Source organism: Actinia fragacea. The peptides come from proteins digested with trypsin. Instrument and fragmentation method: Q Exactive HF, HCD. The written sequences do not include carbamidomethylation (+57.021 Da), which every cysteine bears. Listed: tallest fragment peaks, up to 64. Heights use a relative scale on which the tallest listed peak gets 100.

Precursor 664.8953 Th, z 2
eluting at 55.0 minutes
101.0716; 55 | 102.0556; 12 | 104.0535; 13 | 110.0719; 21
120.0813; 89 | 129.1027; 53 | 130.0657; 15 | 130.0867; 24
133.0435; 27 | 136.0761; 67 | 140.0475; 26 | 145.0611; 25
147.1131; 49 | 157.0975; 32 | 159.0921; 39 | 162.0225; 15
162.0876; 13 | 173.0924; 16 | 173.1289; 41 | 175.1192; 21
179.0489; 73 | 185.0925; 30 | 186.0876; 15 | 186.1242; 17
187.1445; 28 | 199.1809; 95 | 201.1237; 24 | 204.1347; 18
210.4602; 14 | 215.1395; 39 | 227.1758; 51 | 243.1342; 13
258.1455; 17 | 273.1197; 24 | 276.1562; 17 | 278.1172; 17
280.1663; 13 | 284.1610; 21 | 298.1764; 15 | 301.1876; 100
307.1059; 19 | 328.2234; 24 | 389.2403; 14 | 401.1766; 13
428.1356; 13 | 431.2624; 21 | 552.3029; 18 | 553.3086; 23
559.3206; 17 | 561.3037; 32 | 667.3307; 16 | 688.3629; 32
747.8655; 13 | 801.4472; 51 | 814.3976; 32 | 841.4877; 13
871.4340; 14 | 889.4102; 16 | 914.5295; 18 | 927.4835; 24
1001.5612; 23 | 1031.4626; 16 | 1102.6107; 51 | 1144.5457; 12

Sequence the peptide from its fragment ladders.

The precursor at m/z 664.8953 with charge 2+ has a neutral mass of 1327.776 Da.

y series, read from the C-terminus, starting from water plus a proton (19.018):
y1 147.1131: +128.0953 = K
y(n) 431.2624: +284.1493 = perhaps Q + R (order unknown)
y(n) 559.3206: +128.0582 = Q
y(n) 688.3629: +129.0423 = E
y(n) 801.4472: +113.0843 = L/I
y(n) 914.5295: +113.0823 = L/I
y(n) 1001.5612: +87.0317 = S
y(n) 1102.6107: +101.0495 = T
Spacing between the final y ion and MH+: 226.17 = maybe L/I + L/I

Reading from the N-terminal end, the b series starts at a proton (1.007):
b2 227.1758: +226.1685 = maybe L/I + L/I
b3 328.2234: +101.0476 = T

Partial sequence: [226.1685]TSLLEQ[284.1493]K. I and L are not distinguished.

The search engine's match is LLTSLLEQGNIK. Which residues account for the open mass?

226.1685 = LL (calculated 226.168)
284.1493 = GNI (calculated 284.148)
The peptide's calculated mass is 1327.771 Da.

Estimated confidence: confident, 99%
Peak assignments: 101.0716 imm Q | 102.0556 imm E | 129.1027 y1-H2O | 130.0867 y1-NH3 | 147.1131 y1 | 199.1809 a2 | 227.1758 b2 | 328.2234 b3 | 431.2624 y4 | 559.3206 y5 | 688.3629 y6 | 801.4472 y7 | 914.5295 y8 | 1001.5612 y9 | 1102.6107 y10